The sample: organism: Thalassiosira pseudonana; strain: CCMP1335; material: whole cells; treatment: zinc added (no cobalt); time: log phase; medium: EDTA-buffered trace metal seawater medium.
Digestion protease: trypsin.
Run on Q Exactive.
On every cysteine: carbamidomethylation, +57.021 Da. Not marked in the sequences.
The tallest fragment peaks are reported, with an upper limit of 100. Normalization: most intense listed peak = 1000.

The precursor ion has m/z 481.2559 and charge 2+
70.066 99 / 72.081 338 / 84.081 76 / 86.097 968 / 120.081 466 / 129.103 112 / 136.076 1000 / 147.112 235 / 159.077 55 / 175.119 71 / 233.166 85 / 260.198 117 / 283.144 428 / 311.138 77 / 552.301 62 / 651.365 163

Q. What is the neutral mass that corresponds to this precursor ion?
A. 960.497 Da [(m/z − 1.00728) × 2].

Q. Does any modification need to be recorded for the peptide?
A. Nope.

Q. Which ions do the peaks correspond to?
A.
  147.112 y1 +K
  260.198 y2 +I
  552.301 y4 +YE
  651.365 y5 +V
  311.138 b2 +YF
  129.103 y1-H2O
  283.144 a2
  72.081 V immonium
  84.081 K-NH3 immonium
  86.097 L/I immonium
  120.081 F immonium
  136.076 Y immonium

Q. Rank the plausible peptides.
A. YFVYEIK
Reliability: probable